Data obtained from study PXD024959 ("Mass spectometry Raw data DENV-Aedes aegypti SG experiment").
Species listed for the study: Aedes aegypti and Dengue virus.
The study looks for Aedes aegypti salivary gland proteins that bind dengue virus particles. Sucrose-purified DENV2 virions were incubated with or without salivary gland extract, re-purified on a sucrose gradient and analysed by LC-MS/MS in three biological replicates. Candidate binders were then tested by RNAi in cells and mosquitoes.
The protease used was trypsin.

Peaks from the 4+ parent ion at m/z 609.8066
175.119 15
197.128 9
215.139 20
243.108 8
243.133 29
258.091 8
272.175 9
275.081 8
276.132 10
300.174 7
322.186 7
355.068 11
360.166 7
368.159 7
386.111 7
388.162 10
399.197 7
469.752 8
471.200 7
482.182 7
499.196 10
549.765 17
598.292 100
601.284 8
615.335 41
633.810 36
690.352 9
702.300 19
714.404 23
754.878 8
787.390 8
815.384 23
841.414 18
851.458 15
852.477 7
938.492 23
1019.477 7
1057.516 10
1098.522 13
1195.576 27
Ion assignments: 175.119 is y1 +R, 322.186 is y2 +F, 615.335 is y5 +GHV, 714.404 is y6 +V, 851.458 is y7 +H, 938.492 is y8 +S, 469.752 is y8++, 1098.522 is y9 +C(cam), 549.765 is y9++, 1195.576 is y10 +P, 598.292 is y10++, 399.197 is y10+++, 633.810 is y11++ +A, 690.352 is y12++ +I, 754.878 is y13++ +E, 300.174 is b2 +IW, 702.300 is b6, 815.384 is b7 +I, 1057.516 is b9 +LE, 272.175 is a2, 787.390 is a7, 215.139 is int. LE-CO, 243.133 is int. LE, 258.091 is int. PC(cam), 275.081 is int. C(cam)GG, 388.162 is int. C(cam)GGI, 482.182 is int. PC(cam)SH
Interpretation: IWQC(cam)GGILEIAPC(cam)SHVGHVFR, probability 0.99
Error: -0.7 ppm; Intensity explained: 81%; Bonds covered: 14 of 20; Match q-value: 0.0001; Residues the ladder does not order: I1-W2, Q3-G6, G17-V19